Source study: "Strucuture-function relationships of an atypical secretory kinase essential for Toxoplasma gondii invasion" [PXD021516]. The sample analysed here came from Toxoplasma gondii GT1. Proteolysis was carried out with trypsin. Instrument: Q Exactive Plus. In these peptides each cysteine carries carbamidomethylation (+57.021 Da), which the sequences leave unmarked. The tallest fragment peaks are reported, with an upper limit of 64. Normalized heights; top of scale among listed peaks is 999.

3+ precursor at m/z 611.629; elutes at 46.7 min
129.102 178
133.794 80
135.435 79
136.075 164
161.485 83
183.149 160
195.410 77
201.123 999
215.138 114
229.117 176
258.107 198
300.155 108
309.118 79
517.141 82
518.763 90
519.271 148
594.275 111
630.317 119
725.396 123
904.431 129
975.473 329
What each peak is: a2+ (201.123), y9+ (975.473), EQ internal (258.107), y1-H2O+ (129.102), b2+ (229.117), y5+ (519.271), y8+ (904.431), y6-NH3+ (630.317), b3+ (300.155)
Candidate peptides: {"DIAADLCVAEQQGSDLK": "probable, 90%"}
PTMs: only the fixed ones
Theoretical neutral mass: 1831.8622 Da
Intensity explained: 66%
Bond coverage: 5 of 16
Source protein: Glucosephosphate-mutase GPM2 (TGGT1_318580, A0A125YJC3)
Residues: 234-250
Protein's organism: Toxoplasma gondii
Measured neutral mass: 1831.865 Da
Residues the ladder does not order: D1-I2, A4-V8, E10-Q12, G13-K17